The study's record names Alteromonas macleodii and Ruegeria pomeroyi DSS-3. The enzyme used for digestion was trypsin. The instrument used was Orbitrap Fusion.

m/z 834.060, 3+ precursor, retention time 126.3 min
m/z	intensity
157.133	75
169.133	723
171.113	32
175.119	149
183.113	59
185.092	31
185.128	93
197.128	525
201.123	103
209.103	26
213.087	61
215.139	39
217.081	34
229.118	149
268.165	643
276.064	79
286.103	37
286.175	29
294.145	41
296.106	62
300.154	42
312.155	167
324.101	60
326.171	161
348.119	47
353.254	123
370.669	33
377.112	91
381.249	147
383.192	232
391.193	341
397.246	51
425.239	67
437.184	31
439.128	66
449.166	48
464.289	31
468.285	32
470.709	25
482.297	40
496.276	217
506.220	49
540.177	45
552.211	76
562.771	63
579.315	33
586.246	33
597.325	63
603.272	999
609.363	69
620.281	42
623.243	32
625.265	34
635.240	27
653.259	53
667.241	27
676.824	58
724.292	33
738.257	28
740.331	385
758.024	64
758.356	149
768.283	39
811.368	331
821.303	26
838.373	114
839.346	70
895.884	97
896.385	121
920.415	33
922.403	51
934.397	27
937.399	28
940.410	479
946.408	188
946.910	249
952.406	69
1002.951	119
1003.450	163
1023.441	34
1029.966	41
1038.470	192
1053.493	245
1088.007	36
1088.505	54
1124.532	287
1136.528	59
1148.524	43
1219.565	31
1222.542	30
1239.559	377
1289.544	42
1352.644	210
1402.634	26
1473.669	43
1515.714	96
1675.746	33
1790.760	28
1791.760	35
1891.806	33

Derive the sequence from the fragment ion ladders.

Neutral precursor mass: 2499.158 Da, from m/z 834.060 at charge 3+.

y ladder, read from the C-terminal end, beginning with water plus a proton (19.018):
y1 175.119: +156.101 = R
y3 391.193: +216.074 = possibly D + T, or E + S (order not shown)
y4 506.220: +115.027 = D
y5 603.272: +97.052 = P
y6 740.331: +137.059 = H
y7 811.368: +71.037 = A
y8 940.410: +129.042 = E
y9 1053.493: +113.083 = L/I
y10 1124.532: +71.039 = A
y11 1239.559: +115.027 = D
y12 1352.644: +113.085 = L/I
y13 1515.714: +163.070 = Y
y14 1675.746: +160.032 = C(+57.02)
y15 1790.760: +115.014 = D
y16 1891.806: +101.046 = T
From the final y ion to the whole peptide (MH+): 608.36 = a gap, not read here

Start at 1.007 (a proton) and follow the b series from the N-terminus:
b2 229.118: +228.111 = possibly D + L/I, or E + V, or M + P (order not shown)
b3 326.171: +97.053 = P
b4 425.239: +99.068 = V
b5 496.276: +71.037 = A
b6 609.363: +113.087 = L/I
b ion 1148.524: +539.161 = a gap, not read here

Result: <228.111>PVALTDC(+57.02)YLDALEAHPD<216.074>R, incomplete where a mass is shown. L is written for L/I.

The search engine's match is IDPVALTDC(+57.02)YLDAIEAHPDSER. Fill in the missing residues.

- ID: calculated 228.111, observed 228.111
- SE: calculated 216.075, observed 216.074
The whole peptide comes to 2499.159 Da, against 2499.158 measured.

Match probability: 99%
Ions assigned: 175.119 [y1+]; 391.193 [y3+]; 506.220 [y4+]; 603.272 [y5+]; 740.331 [y6+]; 370.669 [y6++]; 811.368 [y7+]; 940.410 [y8+]; 470.709 [y8++]; 1053.493 [y9+]; 1124.532 [y10+]; 562.771 [y10++]; 1239.559 [y11+]; 620.281 [y11++]; 1352.644 [y12+]; 676.824 [y12++]; 1515.714 [y13+]; 758.356 [y13++]; 1675.746 [y14+]; 838.373 [y14++]; 1790.760 [y15+]; 895.884 [y15++]; 1891.806 [y16+]; 946.408 [y16++]; 1002.951 [y17++]; 1038.470 [y18++]; 1088.007 [y19++]; 1136.528 [y20++]; 758.024 [y20+++]; 229.118 [b2+]; 326.171 [b3+]; 425.239 [b4+]; 496.276 [b5+]; 609.363 [b6+]; 1148.524 [b10+]; 586.246 [y5-NH3+]; 922.403 [y8-H2O+]; 1222.542 [y11-NH3+]; 937.399 [y16-H2O++]; 201.123 [a2+]; 397.246 [a4+]; 468.285 [a5+]; 157.133 [internal AL-CO]; 169.133 [internal PV-CO]; 171.113 [internal VA]; 185.092 [internal DP-CO]; 185.128 [internal AL]; 197.128 [internal PV]; 209.103 [internal AH]; 213.087 [internal DP]; 215.139 [internal LT]; 217.081 [internal TD]; 268.165 [internal PVA]; 276.064 [internal DC(+57.02)]; 286.175 [internal ALT]; 296.106 [internal C(+57.02)Y-CO]; 300.154 [internal LDA]; 312.155 [internal DPV]; 324.101 [internal C(+57.02)Y]; 377.112 [internal TDC(+57.02)]; 381.249 [internal PVAL]; 383.192 [internal DPVA]; 437.184 [internal C(+57.02)YL]; 439.128 [internal DC(+57.02)Y]; 482.297 [internal PVALT]; 540.177 [internal TDC(+57.02)Y]; 552.211 [internal DC(+57.02)YL]; 597.325 [internal PVALTD]; 896.385 [y15++ iso1]; 946.910 [y16++ iso1]; 1003.450 [y17++ iso1]; 1088.505 [y19++ iso1]; 1791.760 [y15+ iso1]